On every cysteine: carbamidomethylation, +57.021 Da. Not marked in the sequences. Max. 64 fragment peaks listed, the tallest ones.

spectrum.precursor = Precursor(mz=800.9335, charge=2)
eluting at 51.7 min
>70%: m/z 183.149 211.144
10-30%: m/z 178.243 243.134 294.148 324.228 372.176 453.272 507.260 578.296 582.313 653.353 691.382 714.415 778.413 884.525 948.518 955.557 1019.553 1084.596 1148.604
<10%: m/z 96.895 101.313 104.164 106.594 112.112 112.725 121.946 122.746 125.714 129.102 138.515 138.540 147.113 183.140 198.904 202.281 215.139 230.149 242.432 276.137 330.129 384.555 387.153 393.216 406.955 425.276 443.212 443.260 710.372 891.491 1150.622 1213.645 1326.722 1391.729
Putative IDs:
1. [Delta:H(2)C(2)]-AILEEAGISLANVM[Oxidation]K (prob. 90%)
Monoisotopic mass: 1599.8542 Da
Precursor mass error: -1.1 ppm
Matched intensity: 85%
Cleavages seen: 13 of 14
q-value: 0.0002
Order not shown by the fragments: A1-I2
Peak identities:
- 129.102: y1-H2O
- 147.113: y1
- 183.149: a2
- 211.144: b2
- 215.139: internal-LE-CO
- 230.149: y2-CH4SO
- 243.134: internal-LE
- 276.137: y2-H2O
- 294.148: y2
- 324.228: b3
- 330.129: internal-EEA
- 372.176: internal-LEE
- 387.153: internal-EEAG
- 393.216: y3
- 425.276: a4
- 443.212: internal-LEEA
- 443.260: y4-CH4SO
- 453.272: b4
- 507.260: y4
- 578.296: y5
- 582.313: b5
- 653.353: b6
- 691.382: y6
- 710.372: b7
- 714.415: y7-CH4SO
- 778.413: y7
- 884.525: y9-CH4SO
- 891.491: y8
- 948.518: y9
- 955.557: y10-CH4SO
- 1019.553: y10
- 1084.596: y11-CH4SO
- 1148.604: y11
- 1213.645: y12-CH4SO
- 1326.722: y13-CH4SO

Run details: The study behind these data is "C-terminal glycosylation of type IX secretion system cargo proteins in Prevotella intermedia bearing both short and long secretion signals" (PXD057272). The sample analysed here came from Prevotella intermedia ATCC 25611 = DSM 20706. Protein digestion was performed with trypsin. The experiment used Orbitrap Fusion Lumos as its mass spectrometer.